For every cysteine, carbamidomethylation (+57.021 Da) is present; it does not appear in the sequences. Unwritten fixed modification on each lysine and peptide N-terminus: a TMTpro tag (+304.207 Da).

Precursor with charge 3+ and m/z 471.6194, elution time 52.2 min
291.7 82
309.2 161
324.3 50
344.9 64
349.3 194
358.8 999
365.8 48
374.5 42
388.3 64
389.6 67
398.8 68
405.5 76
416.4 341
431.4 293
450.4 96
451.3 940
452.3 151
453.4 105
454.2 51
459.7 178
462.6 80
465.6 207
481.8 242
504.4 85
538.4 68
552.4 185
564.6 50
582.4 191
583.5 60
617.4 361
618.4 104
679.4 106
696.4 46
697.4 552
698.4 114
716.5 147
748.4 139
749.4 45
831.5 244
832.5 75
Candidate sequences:
  AQLVDMK, probability 0.99
Mods: only the fixed ones; Molecular formula: C50[13C]14H111N11[15N]4O17S; Calculated monoisotopic mass: 1411.8354 Da; Precursor mass error: +0.7 ppm; Share of listed intensity explained: 70%; Organism: Homo sapiens; Neutral mass: 1411.836 Da; Residues the ladder does not order: A1-Q2
Ion assignments:
y2++	291.7
y3++	349.3
b4++	358.8
y4++	398.8
b5++	416.4
y1+	451.3
y1+ isotope	452.3
b6++	481.8
b2+	504.4
y2+	582.4
y2+ isotope	583.5
b3+	617.4
b3+ isotope	618.4
y3-H2O+	679.4
y3+	697.4
y3+ isotope	698.4
b4+	716.5
b5+	831.5
b5+ isotope	832.5

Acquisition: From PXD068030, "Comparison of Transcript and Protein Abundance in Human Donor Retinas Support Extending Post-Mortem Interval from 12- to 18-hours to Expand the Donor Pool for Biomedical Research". Source species: Homo sapiens. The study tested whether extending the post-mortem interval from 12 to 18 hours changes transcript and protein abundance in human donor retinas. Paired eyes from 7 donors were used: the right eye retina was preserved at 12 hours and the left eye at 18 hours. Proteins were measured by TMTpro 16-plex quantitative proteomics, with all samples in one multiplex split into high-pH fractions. Sample conditions: material: retina (macular punch inferior to fovea); mixed in multiplex: post-mortem interval 12 h and 18 h, 7 donors; fraction: high pH fraction 24% acetonitrile. enzyme=trypsin. Instrument used: Orbitrap Eclipse. Fragmentation used: CID. Low-resolution MS/MS; allow 0.5 m/z on fragment masses.